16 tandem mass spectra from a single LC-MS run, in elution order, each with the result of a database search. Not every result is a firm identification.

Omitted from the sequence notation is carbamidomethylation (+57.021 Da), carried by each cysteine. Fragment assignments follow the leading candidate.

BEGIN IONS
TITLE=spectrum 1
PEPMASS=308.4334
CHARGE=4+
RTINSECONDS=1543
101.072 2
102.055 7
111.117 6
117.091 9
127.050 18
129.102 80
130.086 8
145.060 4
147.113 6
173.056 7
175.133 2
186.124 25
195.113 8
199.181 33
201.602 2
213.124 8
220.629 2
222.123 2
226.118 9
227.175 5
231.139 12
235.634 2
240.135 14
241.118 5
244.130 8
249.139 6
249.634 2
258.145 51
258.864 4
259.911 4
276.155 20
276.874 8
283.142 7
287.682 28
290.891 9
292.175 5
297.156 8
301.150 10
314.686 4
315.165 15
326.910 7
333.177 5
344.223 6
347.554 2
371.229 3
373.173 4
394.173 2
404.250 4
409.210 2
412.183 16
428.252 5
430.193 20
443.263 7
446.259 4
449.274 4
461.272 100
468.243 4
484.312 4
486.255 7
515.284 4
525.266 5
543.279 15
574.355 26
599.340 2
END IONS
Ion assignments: 147.113: y1; 276.155: y2; 404.250: y3; 461.272: y4; 231.139: y4^2; 574.355: y5; 287.682: y5^2; 344.223: y6^2; 173.056: b2; 301.150: b3; 430.193: b4; 543.279: b5; 129.102: y1-H2O; 130.086: y1-NH3; 258.145: y2-H2O; 443.263: y4-H2O; 283.142: b3-H2O; 412.183: b4-H2O; 525.266: b5-H2O; 145.060: a2; 515.284: a5; 186.124: internal-GK; 199.181: internal-LL-CO; 227.175: internal-LL; 244.130: internal-DK; 297.156: internal-GKE-H2O; 315.165: internal-GKE; 371.229: internal-KEL; 373.173: internal-DKE; 428.252: internal-IGKE; 484.312: internal-KELL; 486.255: internal-DKEL; 102.055: immonium E
Top hit: GDKELLIGKEK with an M+1 precursor (99%)

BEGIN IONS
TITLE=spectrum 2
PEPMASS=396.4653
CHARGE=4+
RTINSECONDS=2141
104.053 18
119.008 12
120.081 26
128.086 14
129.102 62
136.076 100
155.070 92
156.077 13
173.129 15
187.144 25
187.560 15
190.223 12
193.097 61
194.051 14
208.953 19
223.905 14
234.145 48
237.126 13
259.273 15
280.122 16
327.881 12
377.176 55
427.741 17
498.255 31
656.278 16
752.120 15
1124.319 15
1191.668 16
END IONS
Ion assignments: 234.145: y2; 498.255: y4; 129.102: b2^2; 427.741: b8^2; 104.053: immonium M; 136.076: immonium Y
Top hit: KKAVSPENMVTYSK with an M+1 precursor (80%)

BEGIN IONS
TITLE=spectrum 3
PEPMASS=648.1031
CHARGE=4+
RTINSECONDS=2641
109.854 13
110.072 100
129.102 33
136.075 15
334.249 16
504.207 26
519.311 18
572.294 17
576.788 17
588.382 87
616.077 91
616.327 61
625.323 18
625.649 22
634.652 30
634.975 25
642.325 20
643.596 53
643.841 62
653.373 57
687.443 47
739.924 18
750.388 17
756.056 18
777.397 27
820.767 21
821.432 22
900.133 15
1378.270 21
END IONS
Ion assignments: 588.382: y5; 653.373: y12^2; 820.767: y22^3; 642.325: b11^2; 777.397: b14^2; 634.652: b17^3; 129.102: y1-H2O; 576.788: b10-H2O^2; 643.596: parent-NH3^4; 110.072: immonium H; 643.841: parent-NH3^4+i
Top hit: KPVKDFASCHLAQAPNHVVVSRK with an M+1 precursor (90%)

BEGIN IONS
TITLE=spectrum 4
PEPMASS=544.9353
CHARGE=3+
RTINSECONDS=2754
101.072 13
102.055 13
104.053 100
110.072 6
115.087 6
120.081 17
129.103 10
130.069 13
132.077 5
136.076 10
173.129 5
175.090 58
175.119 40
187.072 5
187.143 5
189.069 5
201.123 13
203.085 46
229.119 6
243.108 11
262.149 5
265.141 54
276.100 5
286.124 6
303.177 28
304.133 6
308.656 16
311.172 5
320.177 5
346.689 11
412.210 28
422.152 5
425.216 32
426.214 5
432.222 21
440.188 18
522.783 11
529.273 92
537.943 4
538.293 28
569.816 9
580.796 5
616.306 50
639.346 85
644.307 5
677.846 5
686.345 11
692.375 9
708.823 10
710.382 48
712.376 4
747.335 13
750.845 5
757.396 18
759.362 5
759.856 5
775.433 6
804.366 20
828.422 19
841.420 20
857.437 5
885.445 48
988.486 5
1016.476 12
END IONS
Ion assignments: 175.119: y1; 303.177: y3; 432.222: y4; 529.273: y5; 265.141: y5^2; 616.306: y6; 308.656: y6^2; 804.366: y8; 187.072: b2; 686.345: b6; 828.422: b8; 885.445: b9; 1016.476: b10; 988.486: a10; 189.069: internal-GM; 276.100: internal-GMS; 102.055: immonium E; 104.053: immonium M
Top hit: GEIRTEAAGMSPEGAR with an M+1 precursor (99%)

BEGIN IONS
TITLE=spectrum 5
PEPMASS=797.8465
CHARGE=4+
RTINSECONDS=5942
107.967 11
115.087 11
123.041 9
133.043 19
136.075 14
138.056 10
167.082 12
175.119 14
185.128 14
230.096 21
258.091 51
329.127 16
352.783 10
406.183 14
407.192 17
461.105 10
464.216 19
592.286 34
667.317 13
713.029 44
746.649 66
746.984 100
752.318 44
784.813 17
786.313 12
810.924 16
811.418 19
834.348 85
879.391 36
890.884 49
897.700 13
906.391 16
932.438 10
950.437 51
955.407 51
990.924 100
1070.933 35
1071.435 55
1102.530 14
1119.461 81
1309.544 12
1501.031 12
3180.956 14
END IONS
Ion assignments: 175.119: y1; 406.183: y3; 592.286: y5; 752.318: y6; 784.813: y13^2; 834.348: y14^2; 890.884: y15^2; 955.407: y16^2; 990.924: y17^2; 1070.933: y18^2; 1119.461: y19^2; 746.649: y19^3; 1309.544: y23^2; 185.128: b2; 667.317: b7; 879.391: b9; 950.437: b10; 932.438: b10-H2O; 230.096: internal-PC-CO; 258.091: internal-PC; 329.127: internal-APC; 407.192: internal-PPPD; 133.043: immonium C(cam); 746.984: y19^3+i; 1071.435: y18^2+i
Top hit: LAACGPPPDAPCAELVREPGCGCCSVCAR with an M+1 precursor (99%)

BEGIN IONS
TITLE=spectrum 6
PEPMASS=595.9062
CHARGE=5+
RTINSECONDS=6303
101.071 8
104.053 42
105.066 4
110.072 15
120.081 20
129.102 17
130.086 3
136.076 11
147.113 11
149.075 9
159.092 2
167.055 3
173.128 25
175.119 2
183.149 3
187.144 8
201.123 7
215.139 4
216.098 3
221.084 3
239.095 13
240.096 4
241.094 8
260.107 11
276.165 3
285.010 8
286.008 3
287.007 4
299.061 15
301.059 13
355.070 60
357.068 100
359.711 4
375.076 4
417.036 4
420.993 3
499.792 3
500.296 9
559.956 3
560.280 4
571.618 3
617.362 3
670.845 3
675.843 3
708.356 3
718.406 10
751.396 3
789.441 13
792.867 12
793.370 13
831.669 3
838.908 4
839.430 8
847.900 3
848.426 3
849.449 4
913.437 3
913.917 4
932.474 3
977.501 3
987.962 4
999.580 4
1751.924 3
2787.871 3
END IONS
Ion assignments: 147.113: y1; 617.362: y5; 718.406: y6; 359.711: y6^2; 789.441: y7; 999.580: y9; 500.296: y9^2; 260.107: b2; 571.618: b15^3; 987.962: b17^2; 129.102: y1-H2O; 130.086: y1-NH3; 847.900: b15-H2O^2; 913.437: b16-H2O^2; 913.917: b16-NH3^2; 101.071: immonium Q; 104.053: immonium M; 110.072: immonium H
Top hit: MQTTIKENVDNLHTSMMPLATNLKDK with an M+2 precursor (90%)

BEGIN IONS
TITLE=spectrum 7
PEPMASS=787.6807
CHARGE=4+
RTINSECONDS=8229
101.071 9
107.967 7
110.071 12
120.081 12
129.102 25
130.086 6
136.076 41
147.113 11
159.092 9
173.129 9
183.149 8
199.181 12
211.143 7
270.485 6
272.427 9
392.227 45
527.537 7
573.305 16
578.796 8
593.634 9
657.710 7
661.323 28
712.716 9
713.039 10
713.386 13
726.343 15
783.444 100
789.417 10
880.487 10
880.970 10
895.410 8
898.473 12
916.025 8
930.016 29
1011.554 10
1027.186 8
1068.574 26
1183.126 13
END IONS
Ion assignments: 573.305: y5; 783.444: y7; 392.227: y7^2; 898.473: y8; 1011.554: y9; 880.487: b15^2; 930.016: b16^2; 1068.574: b18^2; 712.716: b18^3; 199.181: a2; 183.149: internal-PL-CO; 211.143: internal-PL; 101.071: immonium Q; 110.071: immonium H; 136.076: immonium Y
Top hit: ILQIEKEGAIHREELVYNLDPLNNLGR with an M+1 precursor (60%)

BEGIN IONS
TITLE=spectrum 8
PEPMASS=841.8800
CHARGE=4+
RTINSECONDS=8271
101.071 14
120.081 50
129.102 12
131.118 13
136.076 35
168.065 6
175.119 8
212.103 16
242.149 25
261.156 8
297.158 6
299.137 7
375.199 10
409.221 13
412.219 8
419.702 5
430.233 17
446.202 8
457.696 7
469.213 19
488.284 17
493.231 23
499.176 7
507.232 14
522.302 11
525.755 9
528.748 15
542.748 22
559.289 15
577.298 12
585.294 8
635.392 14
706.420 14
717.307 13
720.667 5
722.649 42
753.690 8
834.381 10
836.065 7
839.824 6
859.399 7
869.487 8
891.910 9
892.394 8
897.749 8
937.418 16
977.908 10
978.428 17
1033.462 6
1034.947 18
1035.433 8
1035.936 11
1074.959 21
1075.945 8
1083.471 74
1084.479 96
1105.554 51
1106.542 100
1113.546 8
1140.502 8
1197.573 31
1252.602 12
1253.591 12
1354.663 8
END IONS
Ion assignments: 261.156: y2; 375.199: y3; 488.284: y4; 834.381: y14^2; 891.910: y15^2; 1034.947: y18^2; 1083.471: y19^2; 722.649: y19^3; 457.696: b8^2; 507.232: b9^2; 1084.479: b10; 542.748: b10^2; 1197.573: b11; 129.102: y1-H2O; 585.294: y5-H2O; 1074.959: y19-NH3^2; 212.103: internal-PN; 499.176: internal-PNGDD; 120.081: immonium F
Top hit: FPSLHGDCVALPNGDDGECRGNLFMDINNK with an M+2 precursor (80%); or FPSLHGDCVALPN[Deamidated]GDDGECRGNLFMDINNK with an M+1 precursor (5%)

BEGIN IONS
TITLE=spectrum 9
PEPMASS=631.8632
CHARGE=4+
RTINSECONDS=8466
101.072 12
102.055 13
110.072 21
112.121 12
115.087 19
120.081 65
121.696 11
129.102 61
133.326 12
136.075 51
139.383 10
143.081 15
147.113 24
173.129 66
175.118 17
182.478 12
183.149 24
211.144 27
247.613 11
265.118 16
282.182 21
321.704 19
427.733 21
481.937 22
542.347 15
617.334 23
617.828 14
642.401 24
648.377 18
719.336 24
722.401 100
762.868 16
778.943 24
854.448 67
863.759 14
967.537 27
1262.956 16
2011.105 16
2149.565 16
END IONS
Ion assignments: 175.118: y1; 642.401: y5; 321.704: y5^2; 617.334: y10^2; 722.401: y12^2; 481.937: y12^3; 778.943: y13^2; 854.448: b7; 427.733: b7^2; 967.537: b8; 282.182: internal-PLA; 102.055: immonium E; 136.075: immonium Y
Top hit: MLRPLNELLPLAYIEDPKKNR with an M+1 precursor (90%)

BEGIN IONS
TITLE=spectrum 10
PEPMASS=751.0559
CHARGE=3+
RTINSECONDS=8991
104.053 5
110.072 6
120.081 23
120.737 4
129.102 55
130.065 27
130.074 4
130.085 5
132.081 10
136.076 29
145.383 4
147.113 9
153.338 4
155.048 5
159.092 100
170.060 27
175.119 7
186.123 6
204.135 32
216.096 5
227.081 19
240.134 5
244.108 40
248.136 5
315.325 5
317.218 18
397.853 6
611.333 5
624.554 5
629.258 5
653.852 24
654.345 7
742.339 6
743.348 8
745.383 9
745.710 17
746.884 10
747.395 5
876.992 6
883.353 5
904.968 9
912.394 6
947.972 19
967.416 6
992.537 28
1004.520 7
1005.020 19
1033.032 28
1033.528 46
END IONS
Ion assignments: 147.113: y1; 204.135: y2; 317.218: y3; 992.537: y9; 653.852: y12^2; 746.884: y13^2; 947.972: y17^2; 1004.520: y18^2; 1033.032: y19^2; 244.108: b2; 129.102: y1-H2O; 130.085: y1-NH3; 186.123: y2-H2O; 745.383: parent-NH3^3; 216.096: internal-NT; 136.076: immonium Y; 159.092: immonium W; 745.710: parent-NH3^3+i; 1033.528: y19^2+i
Top hit: WGLSSDLWGEKPNTSYIIGK (90%)

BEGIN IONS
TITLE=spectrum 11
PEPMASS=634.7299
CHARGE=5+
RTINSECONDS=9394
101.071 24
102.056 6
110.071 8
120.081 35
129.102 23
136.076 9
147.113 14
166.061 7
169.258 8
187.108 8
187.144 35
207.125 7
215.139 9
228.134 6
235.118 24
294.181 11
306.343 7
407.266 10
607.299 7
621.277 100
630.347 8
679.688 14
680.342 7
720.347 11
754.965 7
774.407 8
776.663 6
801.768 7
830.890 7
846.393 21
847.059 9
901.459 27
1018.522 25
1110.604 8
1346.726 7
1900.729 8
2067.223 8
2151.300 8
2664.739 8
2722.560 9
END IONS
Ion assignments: 147.113: y1; 294.181: y2; 407.266: y3; 901.459: y16^2; 1018.522: y18^2; 774.407: y21^3; 621.277: b4; 720.347: b5; 129.102: y1-H2O; 607.299: b10-NH3^2; 187.108: internal-SV; 207.125: internal-PH-CO; 228.134: internal-VQ; 235.118: internal-PH; 101.071: immonium Q; 102.056: immonium E; 110.071: immonium H; 120.081: immonium F; 136.076: immonium Y
Top hit: RWYDVQSVVPHPGSRPDSLEDDLILFK with an M+1 precursor (90%)

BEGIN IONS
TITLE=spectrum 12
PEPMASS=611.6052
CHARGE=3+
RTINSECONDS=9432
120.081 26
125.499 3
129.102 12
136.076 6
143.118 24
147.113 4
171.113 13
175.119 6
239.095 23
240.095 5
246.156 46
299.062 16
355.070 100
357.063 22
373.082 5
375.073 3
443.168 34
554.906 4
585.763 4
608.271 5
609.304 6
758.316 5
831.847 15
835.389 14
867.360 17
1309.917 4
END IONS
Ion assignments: 175.119: y1; 246.156: y2; 609.304: y5; 835.389: y7; 758.316: y13^2; 831.847: y14^2; 554.906: y14^3; 867.360: y15^2; 171.113: b2; 143.118: a2; 120.081: immonium F
Top hit: VAFGEDIDLPETFDAR with a calcium ion in place of two protons (+37.947 Da) (unlocalised) (40%)

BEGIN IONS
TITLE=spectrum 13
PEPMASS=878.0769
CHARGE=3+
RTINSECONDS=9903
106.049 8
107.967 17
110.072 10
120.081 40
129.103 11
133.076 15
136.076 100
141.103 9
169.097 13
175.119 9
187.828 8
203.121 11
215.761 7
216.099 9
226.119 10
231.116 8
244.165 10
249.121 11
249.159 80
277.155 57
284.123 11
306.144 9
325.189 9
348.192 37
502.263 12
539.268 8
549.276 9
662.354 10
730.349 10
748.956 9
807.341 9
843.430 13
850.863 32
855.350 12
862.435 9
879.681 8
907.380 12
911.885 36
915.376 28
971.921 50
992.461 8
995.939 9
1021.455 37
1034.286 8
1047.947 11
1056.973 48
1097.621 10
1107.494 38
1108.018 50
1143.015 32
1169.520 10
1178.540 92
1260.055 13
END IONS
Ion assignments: 175.119: y1; 549.276: y4; 662.354: y5; 862.435: y7; 807.341: y14^2; 850.863: y15^2; 915.376: y16^2; 971.921: y17^2; 1021.455: y18^2; 1056.973: y19^2; 1107.494: y20^2; 1143.015: y21^2; 1178.540: y22^2; 1260.055: y23^2; 277.155: b2; 348.192: b3; 1169.520: y22-H2O^2; 502.263: b5-H2O; 249.159: a2; 306.144: internal-YAA; 136.076: immonium Y
Top hit: LYAATAVIESPGGEMEEAELTSWR plus a sodium ion in place of a proton (+21.982 Da), site not determined (90%)

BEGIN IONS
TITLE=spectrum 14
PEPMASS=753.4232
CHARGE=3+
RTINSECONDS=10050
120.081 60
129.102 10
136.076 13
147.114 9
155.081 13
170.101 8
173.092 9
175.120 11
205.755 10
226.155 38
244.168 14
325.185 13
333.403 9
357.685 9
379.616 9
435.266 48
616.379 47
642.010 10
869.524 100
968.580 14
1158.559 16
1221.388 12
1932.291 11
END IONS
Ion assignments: 147.114: y1; 244.168: y2; 616.379: y5; 869.524: y8; 435.266: y8^2; 968.580: y9; 129.102: y1-H2O; 226.155: y2-H2O; 325.185: b4-H2O; 1158.559: b11-H2O; 155.081: internal-PG; 173.092: internal-TA; 120.081: immonium F
Top hit: LGTAVSEEIEFIVPGVPKFPK with an M+1 precursor (90%)

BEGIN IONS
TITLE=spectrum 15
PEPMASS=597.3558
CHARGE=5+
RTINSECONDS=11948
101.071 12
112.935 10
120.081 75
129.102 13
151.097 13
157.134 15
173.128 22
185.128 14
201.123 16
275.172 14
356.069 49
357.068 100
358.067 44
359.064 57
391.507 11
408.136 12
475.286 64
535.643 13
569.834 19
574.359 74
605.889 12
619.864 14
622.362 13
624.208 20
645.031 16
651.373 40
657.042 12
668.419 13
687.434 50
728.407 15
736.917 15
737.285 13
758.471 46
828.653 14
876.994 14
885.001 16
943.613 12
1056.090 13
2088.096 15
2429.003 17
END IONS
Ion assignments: 275.172: y3; 475.286: y5; 574.359: y6; 687.434: y7; 758.471: y8; 185.128: b2; 668.419: b6; 569.834: b10^2; 885.001: b16^2; 657.042: b18^3; 1056.090: b20^2; 129.102: y1-H2O; 201.123: y2-NH3; 651.373: b6-NH3; 157.134: a2; 101.071: immonium Q; 120.081: immonium F
Top hit: LALKNQDKNIVFSPLSISAALALVSLGAK with an M+1 precursor (90%)

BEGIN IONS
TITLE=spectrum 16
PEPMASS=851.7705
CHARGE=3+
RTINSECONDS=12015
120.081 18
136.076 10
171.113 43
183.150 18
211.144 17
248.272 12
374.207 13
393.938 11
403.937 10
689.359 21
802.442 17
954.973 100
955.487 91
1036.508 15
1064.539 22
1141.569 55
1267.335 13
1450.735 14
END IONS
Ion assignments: 689.359: y6; 802.442: y7; 1064.539: y9; 954.973: y17^2; 1036.508: y18^2; 1141.569: y20^2; 171.113: b2; 183.150: internal-PL-CO; 211.144: internal-PL; 374.207: internal-PLY; 120.081: immonium F; 136.076: immonium Y
Top hit: AVTPLYPANQADIIFDITEGNLR and a sodium ion in place of a proton (+21.982 Da), position not fixed by the fragments (40%)

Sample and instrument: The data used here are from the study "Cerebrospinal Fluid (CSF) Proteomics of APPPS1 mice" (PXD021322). The material is from Mus musculus. The study explores proteome changes in the cerebrospinal fluid of APPPS1 transgenic mice, a model of β-amyloidosis, across age and disease. The aim is to relate cerebrospinal fluid protein changes to disease-state microglia signatures. 5 µL CSF denatured in urea/thiourea, reduced with DTT, alkylated with IAA, digested with LysC and trypsin, desalted on C18 StageTips; label-free 270 min nanoLC on 50 cm PepMap C18, Q Exactive top-10 DDA, two technical replicates. Sample conditions: material: cerebrospinal fluid; time: adult. Peptides were produced with trypsin as the protease. Peptides were fragmented with HCD and the spectra were recorded on Q Exactive.